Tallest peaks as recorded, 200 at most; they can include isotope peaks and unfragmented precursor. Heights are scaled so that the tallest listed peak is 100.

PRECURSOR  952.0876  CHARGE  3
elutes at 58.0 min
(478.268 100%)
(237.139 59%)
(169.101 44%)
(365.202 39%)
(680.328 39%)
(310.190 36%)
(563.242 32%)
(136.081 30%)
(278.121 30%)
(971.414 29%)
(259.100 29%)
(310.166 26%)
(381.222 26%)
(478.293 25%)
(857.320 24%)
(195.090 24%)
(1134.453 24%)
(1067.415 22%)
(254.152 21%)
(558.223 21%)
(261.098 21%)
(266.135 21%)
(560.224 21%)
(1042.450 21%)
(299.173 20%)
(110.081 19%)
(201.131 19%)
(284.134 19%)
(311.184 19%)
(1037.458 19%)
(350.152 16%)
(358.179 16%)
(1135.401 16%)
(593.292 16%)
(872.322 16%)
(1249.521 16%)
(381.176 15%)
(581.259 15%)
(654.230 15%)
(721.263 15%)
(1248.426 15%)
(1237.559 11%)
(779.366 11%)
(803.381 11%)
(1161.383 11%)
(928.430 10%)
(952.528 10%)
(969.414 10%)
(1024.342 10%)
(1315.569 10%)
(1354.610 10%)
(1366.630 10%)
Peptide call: VHQSEM(+15.99)ENYNIGQASIEEVSDPAYK
Estimated probability: 0.99
Could also be: none in contention
Mods: oxidation on M6
Chemical formula: C121H184N32O46S
Theoretical neutral mass: 2853.2763 Da
Precursor error: -12.4 ppm
Share of listed intensity explained: 47%
Backbone bonds with an ion: 15 of 24
Protein: Cell division protein FtsZ (ftsZ, P56097)
Neutral mass: 2853.241 Da
Interpreted peaks:
mz,ion
169.101,int PA
237.139,b2
299.173,int IGQ
310.166,y2
365.202,b3
381.222,y3
478.268,y4
563.242,b5-H2O
581.259,b5
593.292,y5
680.328,y6
779.366,y7
857.320,b7
971.414,b8
1037.458,y9
1134.453,b9
1237.559,y11
1354.610,b24++

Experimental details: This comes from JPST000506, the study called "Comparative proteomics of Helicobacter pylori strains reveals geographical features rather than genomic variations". Conditions of this sample: organism: Helicobacter pylori. The protease used was trypsin.